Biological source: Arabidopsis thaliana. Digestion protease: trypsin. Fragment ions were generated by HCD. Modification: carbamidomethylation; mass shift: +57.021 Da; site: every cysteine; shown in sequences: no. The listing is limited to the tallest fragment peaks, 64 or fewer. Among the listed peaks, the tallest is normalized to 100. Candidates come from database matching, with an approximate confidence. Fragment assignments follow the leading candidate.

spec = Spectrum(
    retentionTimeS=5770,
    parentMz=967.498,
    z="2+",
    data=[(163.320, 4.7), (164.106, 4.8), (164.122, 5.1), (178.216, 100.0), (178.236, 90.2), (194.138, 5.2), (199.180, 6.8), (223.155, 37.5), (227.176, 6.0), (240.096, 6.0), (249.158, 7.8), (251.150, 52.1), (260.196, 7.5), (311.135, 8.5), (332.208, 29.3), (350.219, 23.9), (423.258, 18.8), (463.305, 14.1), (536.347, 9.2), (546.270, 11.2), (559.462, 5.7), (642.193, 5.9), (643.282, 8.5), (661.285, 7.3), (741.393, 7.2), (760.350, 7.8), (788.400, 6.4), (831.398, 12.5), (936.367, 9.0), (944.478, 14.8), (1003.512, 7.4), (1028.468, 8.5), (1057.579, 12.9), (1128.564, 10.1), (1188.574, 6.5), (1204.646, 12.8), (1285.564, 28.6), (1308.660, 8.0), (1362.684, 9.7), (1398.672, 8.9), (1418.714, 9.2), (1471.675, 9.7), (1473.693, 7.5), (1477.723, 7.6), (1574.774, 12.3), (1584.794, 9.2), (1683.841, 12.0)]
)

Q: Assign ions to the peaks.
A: 251.150 b2, 223.155 a2, 332.208 b3-H2O, 1285.564 b11, 350.219 b3, 423.258 y3, 463.305 b4, 1683.841 y14, 1471.675 y12, 1584.794 y13, 536.347 y4, 1398.672 b12, 1028.468 b9, 643.282 b11++, 260.196 y2, 741.393 b6

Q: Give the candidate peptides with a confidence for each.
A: HLVIYDDGDQEILYLK
Estimated confidence: 99%
Not ruled out: none
Further peaks fit a co-eluting peptide: LASSPDGTFLLAVDEQNR, 2+, precursor 966.99. Ions: 661.285 y5, 831.398 y7, 944.478 y8, 1477.723 y13, 1574.774 y14